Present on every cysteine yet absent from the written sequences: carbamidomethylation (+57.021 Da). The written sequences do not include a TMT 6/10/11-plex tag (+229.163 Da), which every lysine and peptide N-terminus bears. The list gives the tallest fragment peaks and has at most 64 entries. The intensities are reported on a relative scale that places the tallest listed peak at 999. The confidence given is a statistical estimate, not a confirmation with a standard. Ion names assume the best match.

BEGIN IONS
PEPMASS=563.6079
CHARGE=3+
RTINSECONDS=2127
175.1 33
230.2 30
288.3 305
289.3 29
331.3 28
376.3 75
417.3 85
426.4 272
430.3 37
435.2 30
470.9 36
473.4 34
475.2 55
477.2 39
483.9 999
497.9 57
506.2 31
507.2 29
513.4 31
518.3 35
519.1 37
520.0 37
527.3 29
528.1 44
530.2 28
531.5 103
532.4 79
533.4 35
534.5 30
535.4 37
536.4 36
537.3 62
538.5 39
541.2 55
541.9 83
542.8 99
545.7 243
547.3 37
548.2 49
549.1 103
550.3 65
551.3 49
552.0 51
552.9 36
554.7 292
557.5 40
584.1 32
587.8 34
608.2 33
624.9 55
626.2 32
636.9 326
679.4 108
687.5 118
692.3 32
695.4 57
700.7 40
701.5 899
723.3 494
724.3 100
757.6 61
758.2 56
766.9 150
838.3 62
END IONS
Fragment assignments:
* 175.1 = y1
* 288.3 = y2
* 695.4 = y5
* 426.4 = y6^2+
* 483.9 = y7^2+
* 331.3 = b1
* 608.2 = b3
* 723.3 = b4
* 838.3 = b5
* 636.9 = b8^2+
* 701.5 = b9^2+
* 417.3 = y3 or a2
* 724.3 = b4 iso1
Suggested sequence: TNYN(deam)DRYDEIR (fairly high, 90%)
PTMs: deamidation on N4
Explained intensity: 55%
Backbone bonds with an ion: 8 of 10
Taxon: Homo sapiens
Neutral mass: 1687.802 Da
Order taken from the database: N2-Y3, Y7-D8

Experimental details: The sample was taken from Homo sapiens. Experimental condition: run type: fraction series; material: hiPSC-derived pancreatic endocrine cells and adult pancreatic islets (mixed in TMT pool); extract: basic pH reversed-phase peptide fraction. Proteins were subjected to digestion with trypsin. MS2 spectra: CID, acquired on Orbitrap Fusion. The fragment scans are low resolution (about ±0.5 m/z).